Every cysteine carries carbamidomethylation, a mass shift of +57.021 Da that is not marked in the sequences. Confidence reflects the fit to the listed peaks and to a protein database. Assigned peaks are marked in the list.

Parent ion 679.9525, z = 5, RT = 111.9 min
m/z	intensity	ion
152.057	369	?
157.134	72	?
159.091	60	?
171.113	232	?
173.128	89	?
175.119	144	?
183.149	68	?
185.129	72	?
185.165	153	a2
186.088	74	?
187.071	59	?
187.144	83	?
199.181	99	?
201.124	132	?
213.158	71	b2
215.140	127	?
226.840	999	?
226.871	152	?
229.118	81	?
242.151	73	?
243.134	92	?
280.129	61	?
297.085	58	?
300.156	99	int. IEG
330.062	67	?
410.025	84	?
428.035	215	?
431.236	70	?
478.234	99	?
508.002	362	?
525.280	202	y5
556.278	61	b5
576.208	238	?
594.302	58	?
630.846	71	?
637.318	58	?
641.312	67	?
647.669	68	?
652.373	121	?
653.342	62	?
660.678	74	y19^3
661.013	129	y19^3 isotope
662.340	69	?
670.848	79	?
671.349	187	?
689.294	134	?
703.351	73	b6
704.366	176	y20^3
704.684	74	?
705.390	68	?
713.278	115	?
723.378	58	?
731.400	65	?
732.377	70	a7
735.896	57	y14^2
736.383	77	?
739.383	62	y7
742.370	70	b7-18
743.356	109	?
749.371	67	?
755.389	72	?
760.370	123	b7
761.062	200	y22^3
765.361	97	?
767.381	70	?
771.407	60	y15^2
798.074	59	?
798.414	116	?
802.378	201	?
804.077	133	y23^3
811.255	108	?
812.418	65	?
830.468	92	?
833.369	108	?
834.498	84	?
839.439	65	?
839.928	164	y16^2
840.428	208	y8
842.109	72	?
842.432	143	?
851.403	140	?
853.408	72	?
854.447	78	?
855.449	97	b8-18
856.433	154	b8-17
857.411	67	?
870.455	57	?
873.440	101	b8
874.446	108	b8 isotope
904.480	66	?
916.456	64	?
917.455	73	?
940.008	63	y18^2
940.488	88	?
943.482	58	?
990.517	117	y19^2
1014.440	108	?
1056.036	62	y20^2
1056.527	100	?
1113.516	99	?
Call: VINDNFGIIEGLMTTVHATTATQKTVDGPSHK
Assignment confidence: 0.90
Modifications: none
Formula: C147H239N41O49S
Precursor error: +2.1 ppm
Explained intensity: 26%
Cleavages seen: 16 of 31
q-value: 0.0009
Organism: Escherichia coli
Neutral mass: 3394.726 Da
Order taken from the database: V1-I2, N3-N5, G11-L12, T15-V16, T19-K24, V26-D27, G28-K32

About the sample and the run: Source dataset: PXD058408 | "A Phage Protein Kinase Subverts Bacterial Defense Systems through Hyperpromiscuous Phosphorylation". Sample source (organism): Escherichia coli. The study asks how the T7 phage kinase (T7K, gene 0.7) counteracts bacterial defences, using phosphoproteomics of E. coli infected with wild-type T7 and kinase mutants, other phages, or carrying defence systems. The design includes uninfected controls, kinase knockout and catalytic-dead T7 mutants, time courses, and three biological replicates per infection state. The peptides come from proteins digested with trypsin. Fragmented by HCD.